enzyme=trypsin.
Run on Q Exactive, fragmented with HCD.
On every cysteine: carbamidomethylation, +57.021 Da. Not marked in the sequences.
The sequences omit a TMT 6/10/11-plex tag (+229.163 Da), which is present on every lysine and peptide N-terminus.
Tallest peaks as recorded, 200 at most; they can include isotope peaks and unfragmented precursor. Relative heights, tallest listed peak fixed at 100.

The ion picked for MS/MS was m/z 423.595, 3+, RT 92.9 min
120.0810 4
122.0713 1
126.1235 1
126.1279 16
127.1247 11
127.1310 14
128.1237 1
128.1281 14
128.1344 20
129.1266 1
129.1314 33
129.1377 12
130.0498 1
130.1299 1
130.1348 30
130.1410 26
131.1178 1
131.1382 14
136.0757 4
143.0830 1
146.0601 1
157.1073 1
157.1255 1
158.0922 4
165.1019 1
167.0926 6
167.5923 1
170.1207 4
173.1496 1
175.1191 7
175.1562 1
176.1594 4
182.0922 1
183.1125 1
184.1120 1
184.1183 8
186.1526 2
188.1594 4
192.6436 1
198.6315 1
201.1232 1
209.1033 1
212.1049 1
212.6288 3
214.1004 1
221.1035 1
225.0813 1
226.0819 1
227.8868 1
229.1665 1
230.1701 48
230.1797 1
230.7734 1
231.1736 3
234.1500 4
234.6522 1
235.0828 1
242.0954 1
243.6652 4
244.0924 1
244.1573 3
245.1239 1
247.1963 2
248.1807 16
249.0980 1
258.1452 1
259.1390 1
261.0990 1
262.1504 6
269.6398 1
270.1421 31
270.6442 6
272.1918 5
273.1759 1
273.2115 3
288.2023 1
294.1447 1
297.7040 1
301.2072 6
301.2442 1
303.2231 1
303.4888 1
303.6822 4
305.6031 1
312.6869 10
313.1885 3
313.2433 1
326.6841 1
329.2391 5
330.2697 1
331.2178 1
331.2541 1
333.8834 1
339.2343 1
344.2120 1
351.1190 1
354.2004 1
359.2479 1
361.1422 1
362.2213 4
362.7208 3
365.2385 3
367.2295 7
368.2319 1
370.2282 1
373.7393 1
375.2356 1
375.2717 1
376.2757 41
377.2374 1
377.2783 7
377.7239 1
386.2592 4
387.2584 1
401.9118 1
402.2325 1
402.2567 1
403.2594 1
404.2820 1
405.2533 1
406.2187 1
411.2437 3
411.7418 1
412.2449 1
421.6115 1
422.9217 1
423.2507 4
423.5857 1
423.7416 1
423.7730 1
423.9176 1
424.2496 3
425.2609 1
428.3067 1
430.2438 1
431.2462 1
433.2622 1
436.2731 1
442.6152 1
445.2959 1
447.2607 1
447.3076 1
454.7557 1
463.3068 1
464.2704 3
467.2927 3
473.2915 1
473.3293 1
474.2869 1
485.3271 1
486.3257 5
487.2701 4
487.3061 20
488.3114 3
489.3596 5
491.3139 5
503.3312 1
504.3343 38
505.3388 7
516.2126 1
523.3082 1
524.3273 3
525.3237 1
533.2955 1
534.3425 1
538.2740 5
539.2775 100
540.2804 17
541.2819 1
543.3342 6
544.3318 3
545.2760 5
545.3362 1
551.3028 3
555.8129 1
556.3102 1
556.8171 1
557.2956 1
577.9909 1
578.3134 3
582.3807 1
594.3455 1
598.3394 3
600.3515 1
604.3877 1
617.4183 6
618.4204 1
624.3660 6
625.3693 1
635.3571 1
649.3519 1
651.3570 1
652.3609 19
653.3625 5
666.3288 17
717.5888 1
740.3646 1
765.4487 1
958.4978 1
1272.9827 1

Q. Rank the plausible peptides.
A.
1) HGDIIQK: 99%

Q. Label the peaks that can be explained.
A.
ion	m/z
tag reporter	126.1235
tag reporter	126.1279
tag reporter	127.1247
tag reporter	127.1310
tag reporter	128.1237
tag reporter	128.1281
tag reporter	128.1344
tag reporter	129.1266
tag reporter	129.1314
tag reporter	129.1377
tag reporter	130.1299
tag reporter	130.1348
tag reporter	130.1410
tag reporter	131.1382
b1++	184.1183
b2++	212.6288
cleaved tag	230.1701
cleaved tag isotope	231.1736
y2-NH3++	244.1573
b3++	270.1421
b3++ isotope	270.6442
b4++	326.6841
a1	339.2343
y1-NH3	359.2479
b1	367.2295
b1 isotope	368.2319
y1	376.2757
y1 isotope	377.2783
b6++	447.2607
y2-H2O	486.3257
y2-NH3	487.3061
y2-NH3 isotope	488.3114
y2	504.3343
y2 isotope	505.3388
b3	539.2775
b3 isotope	540.2804
b3 2nd isotope	541.2819
y3	617.4183
y3 isotope	618.4204
a4	624.3660
a4 isotope	625.3693
b4	652.3609
b4 isotope	653.3625
b5	765.4487